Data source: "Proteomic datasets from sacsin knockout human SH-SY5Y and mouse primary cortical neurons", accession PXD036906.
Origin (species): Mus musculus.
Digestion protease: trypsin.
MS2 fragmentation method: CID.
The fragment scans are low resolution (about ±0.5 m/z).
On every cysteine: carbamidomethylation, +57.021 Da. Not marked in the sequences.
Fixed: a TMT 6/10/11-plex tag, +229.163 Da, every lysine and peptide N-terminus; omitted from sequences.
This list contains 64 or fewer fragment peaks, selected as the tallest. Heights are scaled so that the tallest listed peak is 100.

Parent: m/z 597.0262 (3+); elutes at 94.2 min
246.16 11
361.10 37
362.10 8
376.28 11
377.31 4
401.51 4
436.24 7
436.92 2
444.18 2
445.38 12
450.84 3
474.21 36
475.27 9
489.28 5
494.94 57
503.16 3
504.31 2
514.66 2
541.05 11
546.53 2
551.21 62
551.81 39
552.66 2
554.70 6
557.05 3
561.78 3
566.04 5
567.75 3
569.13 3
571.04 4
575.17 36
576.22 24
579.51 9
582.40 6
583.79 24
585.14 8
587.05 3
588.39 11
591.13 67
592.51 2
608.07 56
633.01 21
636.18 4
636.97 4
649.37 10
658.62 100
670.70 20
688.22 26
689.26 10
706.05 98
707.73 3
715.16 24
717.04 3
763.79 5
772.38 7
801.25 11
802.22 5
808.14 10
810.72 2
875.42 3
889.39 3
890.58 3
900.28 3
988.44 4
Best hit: TLTSGSLVLLTLDAR (prob. 0.99)
PTMs: only the fixed ones; Chemical formula: C76[13C]4H142N19[15N]O25; Bond coverage: 10 of 14; Source protein: AP-3 complex subunit beta-2 (Ap3b2, Q9JME5); Residues: 1038-1052; Stretches of unproven order: T1-L2, T3-S4, G5-L7
Ions assigned: 246.16 y2 | 361.10 y3 | 474.21 y4 | 575.17 y5 | 688.22 y6 | 801.25 y7 | 900.28 y8 | 450.84 y8(2+) | 579.51 y11(2+) | 444.18 b2 | 889.39 b7 | 445.38 b7(2+) | 988.44 b8 | 494.94 b8(2+) | 551.81 b9(2+) | 608.07 b10(2+) | 658.62 b11(2+) | 715.16 b12(2+) | 772.38 b13(2+) | 808.14 b14(2+) | 649.37 b11-18(2+) | 706.05 b12-18(2+) | 591.13 precursor-18(3+) | 362.10 y3 iso1 | 475.27 y4 iso1 | 802.22 y7 iso1